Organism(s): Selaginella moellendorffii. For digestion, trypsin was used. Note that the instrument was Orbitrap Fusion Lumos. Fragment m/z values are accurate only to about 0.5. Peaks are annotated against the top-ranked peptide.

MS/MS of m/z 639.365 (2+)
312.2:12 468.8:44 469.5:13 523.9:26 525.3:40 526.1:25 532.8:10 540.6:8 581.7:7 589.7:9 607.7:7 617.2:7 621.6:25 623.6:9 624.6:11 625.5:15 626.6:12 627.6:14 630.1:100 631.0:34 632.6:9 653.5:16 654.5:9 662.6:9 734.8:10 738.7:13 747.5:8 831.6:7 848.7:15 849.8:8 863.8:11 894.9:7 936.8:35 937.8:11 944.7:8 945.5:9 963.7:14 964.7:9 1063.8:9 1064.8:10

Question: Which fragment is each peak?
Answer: 312.2 = y2; 468.8 = y8++; 525.3 = y9++; 540.6 = y4; 607.7 = b6-H2O; 625.5 = b6; 630.1 = p-H2O++; 653.5 = y5; 738.7 = b7; 936.8 = y8; 937.8 = y8 isotope

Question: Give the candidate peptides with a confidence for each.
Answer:
- LDLPSVIIDHR - secure

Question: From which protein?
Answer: 4-coumarate--CoA ligase (SELMODRAFT_181279, D8SND9), residues 146 to 156 (shared; other genes: 1).